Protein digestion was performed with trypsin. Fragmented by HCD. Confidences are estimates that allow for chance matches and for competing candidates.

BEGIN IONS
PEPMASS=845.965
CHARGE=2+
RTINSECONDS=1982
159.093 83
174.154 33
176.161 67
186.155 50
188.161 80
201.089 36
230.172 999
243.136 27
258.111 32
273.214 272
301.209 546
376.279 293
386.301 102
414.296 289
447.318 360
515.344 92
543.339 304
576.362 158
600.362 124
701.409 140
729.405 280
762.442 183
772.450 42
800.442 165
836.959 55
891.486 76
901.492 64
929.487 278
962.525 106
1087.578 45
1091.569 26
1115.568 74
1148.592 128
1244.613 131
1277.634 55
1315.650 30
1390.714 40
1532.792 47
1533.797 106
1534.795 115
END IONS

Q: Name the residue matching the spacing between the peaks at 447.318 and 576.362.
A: Peak-to-peak difference 129.044; matches glutamate (E), residue mass 129.043.

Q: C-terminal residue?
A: Lysine, i.e. K.

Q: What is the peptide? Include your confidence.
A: [TMT6plex]-ALEGEAEWEAK[TMT6plex] [99%]

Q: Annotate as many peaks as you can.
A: {"immonium W": 159.09, "internal EA": 201.09, "tag ion": 230.17, "internal LE": 243.14, "internal GEA": 258.11, "a1+": 273.21, "b1+": 301.21, "y1+": 376.28, "a2+": 386.30, "b2+": 414.30, "y2+": 447.32, "a3+": 515.34, "b3+": 543.34, "y3+": 576.36, "b4+": 600.36, "a5+": 701.41, "b5+": 729.41, "y4+": 762.44, "a6+": 772.45, "b6+": 800.44, "precursor-H2O++": 836.96, "y5+": 891.49, "a7+": 901.49, "b7+": 929.49, "y6+": 962.53, "a8+": 1087.58, "y7+": 1091.57, "b8+": 1115.57, "y8+": 1148.59, "b9+": 1244.61, "y9+": 1277.63, "b10+": 1315.65, "y10+": 1390.71}

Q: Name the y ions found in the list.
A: y1, y2, y3, y4, y5, y6, y7, y8, y9 and y10.

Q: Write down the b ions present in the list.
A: b1, b2, b3, b4, b5, b6, b7, b8, b9 and b10.

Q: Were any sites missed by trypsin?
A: None were missed.

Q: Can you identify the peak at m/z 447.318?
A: m/z 447.318 is y2+: the last 2 residues (AK), charge 1+.